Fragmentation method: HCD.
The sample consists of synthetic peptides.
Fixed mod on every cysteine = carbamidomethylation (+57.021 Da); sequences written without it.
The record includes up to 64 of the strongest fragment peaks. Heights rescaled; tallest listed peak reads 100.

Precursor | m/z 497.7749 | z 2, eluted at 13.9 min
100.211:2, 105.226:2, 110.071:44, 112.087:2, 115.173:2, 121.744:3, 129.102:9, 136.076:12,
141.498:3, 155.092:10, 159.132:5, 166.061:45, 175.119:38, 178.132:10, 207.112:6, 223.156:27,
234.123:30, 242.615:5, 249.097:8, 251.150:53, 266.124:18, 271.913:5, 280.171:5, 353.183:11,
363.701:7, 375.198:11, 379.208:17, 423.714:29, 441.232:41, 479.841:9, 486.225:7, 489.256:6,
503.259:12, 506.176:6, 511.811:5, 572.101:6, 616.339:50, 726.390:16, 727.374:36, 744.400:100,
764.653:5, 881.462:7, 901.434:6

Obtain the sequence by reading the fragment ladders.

Precursor m/z = 497.7749, charge = 2+, neutral mass = 993.535 Da.

y ions, from the C-terminus, starting at water plus a proton (19.018):
y1 175.119: +156.101 = R
y3 375.198: +200.079 = a gap that fits A + E (order open)
y4 503.259: +128.061 = Q
y5 616.339: +113.080 = L/I
y6 744.400: +128.061 = Q
y7 881.462: +137.062 = H
The gap from the last y ion to the whole peptide (MH+) is 113.08, which corresponds to L/I

For the b series, read from the N-terminus and start from a proton (1.007):
b2 251.150: +250.143 = a gap that fits H + L/I (order open)
b3 379.208: +128.058 = Q

From these steps alone: LHQLQ[200.079 Da]R. Any L could be I.

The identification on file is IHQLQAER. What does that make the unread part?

200.079 = AE (calculated 200.080)
Peptide mass: 993.536 Da (calculated).

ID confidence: 0.99
Ions assigned: 744.40: y6, 251.15: b2, 616.34: y5, 110.07: immonium H, 441.23: y7²⁺, 175.12: y1, 727.37: y6-NH3, 223.16: a2, 266.12: HQ internal, 379.21: b3, 726.39: y6-H2O, 503.26: y4, 375.20: y3, 363.70: y6-H2O²⁺, 486.23: y4-NH3, 881.46: y7, 489.26: parent-NH3²⁺, 112.09: immonium R-NH3